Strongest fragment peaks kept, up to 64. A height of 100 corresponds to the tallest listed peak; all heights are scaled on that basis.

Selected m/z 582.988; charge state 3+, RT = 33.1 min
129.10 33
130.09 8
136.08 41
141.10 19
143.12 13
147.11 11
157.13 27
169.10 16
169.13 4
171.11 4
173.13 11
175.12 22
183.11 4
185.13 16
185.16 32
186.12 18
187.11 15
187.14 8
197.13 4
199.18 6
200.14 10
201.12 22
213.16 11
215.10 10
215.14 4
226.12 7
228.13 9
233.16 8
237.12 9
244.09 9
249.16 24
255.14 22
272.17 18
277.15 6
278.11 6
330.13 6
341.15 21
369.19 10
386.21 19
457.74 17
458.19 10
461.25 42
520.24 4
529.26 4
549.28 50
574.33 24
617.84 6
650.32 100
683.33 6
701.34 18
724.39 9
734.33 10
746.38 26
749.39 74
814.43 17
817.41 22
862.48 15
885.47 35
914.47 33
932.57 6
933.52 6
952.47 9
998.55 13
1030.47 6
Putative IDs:
1. GKDVQ(deam)TALAIVTYNPR | 0.95
Modifications: deamidation on Q5 | Backbone bonds with an ion: 11 of 15 | Species: Roseburia intestinalis | Observed mass: 1745.942 Da
Explained peaks:
129.10 33 unassigned
130.09 8 unassigned
136.08 41 Y immonium
141.10 19 unassigned
143.12 13 unassigned
147.11 11 unassigned
157.13 27 AL-28 internal
169.10 16 b2-17
169.13 4 unassigned
171.11 4 unassigned
173.13 11 VT-28 internal
175.12 22 y1
183.11 4 VT-18 internal
185.13 16 AL internal
185.16 32 IV-28 internal
186.12 18 b2
187.11 15 DV-28 internal
187.14 8 unassigned
197.13 4 unassigned
199.18 6 unassigned
200.14 10 unassigned
201.12 22 VT internal
213.16 11 IV internal
215.10 10 DV internal
215.14 4 unassigned
226.12 7 unassigned
228.13 9 unassigned
233.16 8 unassigned
237.12 9 unassigned
244.09 9 unassigned
249.16 24 unassigned
255.14 22 y2-17
272.17 18 y2
277.15 6 unassigned
278.11 6 YN internal
330.13 6 unassigned
341.15 21 unassigned
369.19 10 y3-17
386.21 19 y3
457.74 17 unassigned
458.19 10 unassigned
461.25 42 unassigned
520.24 4 unassigned
529.26 4 b5
549.28 50 y4
574.33 24 unassigned
617.84 6 unassigned
650.32 100 y5
683.33 6 b7-18
701.34 18 b7
724.39 9 unassigned
734.33 10 unassigned
746.38 26 unassigned
749.39 74 y6
814.43 17 b8
817.41 22 unassigned
862.48 15 y7
885.47 35 b9
914.47 33 unassigned
932.57 6 unassigned
933.52 6 y8
952.47 9 unassigned
998.55 13 b10
1030.47 6 unassigned

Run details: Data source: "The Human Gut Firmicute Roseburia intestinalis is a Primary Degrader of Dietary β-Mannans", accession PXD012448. The sample derives from Roseburia intestinalis L1-82. Recorded for this sample: strain: L1-82; genome: PRJNA30005; medium: YCFA with 0.5% acetylated galactoglucomannan; time: mid-exponential phase. The protease used was trypsin. Run on Q Exactive, fragmented with HCD.